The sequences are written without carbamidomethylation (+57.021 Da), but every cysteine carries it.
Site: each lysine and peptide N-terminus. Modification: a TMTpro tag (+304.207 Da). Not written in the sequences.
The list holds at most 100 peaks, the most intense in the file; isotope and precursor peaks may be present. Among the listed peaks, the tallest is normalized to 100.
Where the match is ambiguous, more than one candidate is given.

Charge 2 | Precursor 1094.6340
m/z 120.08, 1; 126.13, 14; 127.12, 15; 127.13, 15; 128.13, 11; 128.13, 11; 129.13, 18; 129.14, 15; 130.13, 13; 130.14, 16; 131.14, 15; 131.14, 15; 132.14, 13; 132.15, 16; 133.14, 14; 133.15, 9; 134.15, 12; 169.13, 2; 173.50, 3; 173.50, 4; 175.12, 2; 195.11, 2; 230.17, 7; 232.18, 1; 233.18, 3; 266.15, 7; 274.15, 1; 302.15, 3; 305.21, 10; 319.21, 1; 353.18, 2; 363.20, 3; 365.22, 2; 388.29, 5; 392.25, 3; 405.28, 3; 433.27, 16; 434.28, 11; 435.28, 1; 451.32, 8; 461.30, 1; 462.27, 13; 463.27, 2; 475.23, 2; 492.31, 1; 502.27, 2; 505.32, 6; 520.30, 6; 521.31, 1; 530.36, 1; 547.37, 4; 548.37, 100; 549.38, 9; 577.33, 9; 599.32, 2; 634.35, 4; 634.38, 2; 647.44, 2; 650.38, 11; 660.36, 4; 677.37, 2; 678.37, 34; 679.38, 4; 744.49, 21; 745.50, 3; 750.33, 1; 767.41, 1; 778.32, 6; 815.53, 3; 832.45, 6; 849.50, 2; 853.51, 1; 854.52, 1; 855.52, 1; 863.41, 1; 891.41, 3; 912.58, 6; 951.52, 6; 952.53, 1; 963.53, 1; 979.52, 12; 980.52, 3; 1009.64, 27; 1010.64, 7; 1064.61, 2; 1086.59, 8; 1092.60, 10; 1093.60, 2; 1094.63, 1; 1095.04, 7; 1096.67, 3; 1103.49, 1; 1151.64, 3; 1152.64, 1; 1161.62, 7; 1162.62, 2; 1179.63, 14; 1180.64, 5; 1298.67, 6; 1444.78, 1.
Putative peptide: QSGTPGFLSPPAPVPK
Reliability: secure
Chemical formula: C89[13C]14H164N20[15N]4O27
Calculated mass: 2187.2549 Da
Precursor error: -0.7 ppm
Intensity explained: 85%
Cleavages seen: 14 of 15
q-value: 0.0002
Fragment matches:
  451.32 y1
  548.37 y2
  647.44 y3
  744.49 y4
  815.53 y5
  912.58 y6
  1009.64 y7
  1096.67 y8
  433.27 b1
  520.30 b2
  577.33 b3
  678.37 b4
  832.45 b6
  979.52 b7
  1092.60 b8
  1179.63 b9
  1444.78 b12
  530.36 y2-H2O
  660.36 b4-H2O
  1161.62 b9-H2O
  405.28 a1
  492.31 a2
  650.38 a4
  951.52 a7
  1064.61 a8
  1151.64 a9
  1094.63 p²⁺
  195.11 internal-PP
  266.15 internal-PPA
  302.15 internal-PGF
  353.18 internal-SPPA
  363.20 internal-PPAP
  365.22 internal-PAPV
  462.27 internal-PPAPV
  502.27 internal-PGFLS
  599.32 internal-PGFLSP
  120.08 immonium F
  305.21 intact tag
  126.13 reporter
  127.12 reporter
  127.13 reporter
  128.13 reporter
  128.13 reporter
  129.13 reporter
  129.14 reporter
  130.13 reporter
  130.14 reporter
  131.14 reporter
  131.14 reporter
  132.14 reporter
  132.15 reporter
  133.14 reporter
  133.15 reporter
  134.15 reporter
  463.27 internal-PPAPV+i
  521.31 b2+i
  549.38 y2+i
  679.38 b4+i
  745.50 y4+i
  952.53 a7+i
  980.52 b7+i
  1010.64 y7+i
  1093.60 b8+i
  1152.64 a9+i
  1162.62 b9-H2O+i
  1180.64 b9+i

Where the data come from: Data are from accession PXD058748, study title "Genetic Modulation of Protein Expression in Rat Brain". Source species: Rattus norvegicus. Sample conditions: material: whole brain. Proteins were proteolysed with trypsin. Instrument: Orbitrap Fusion, HCD.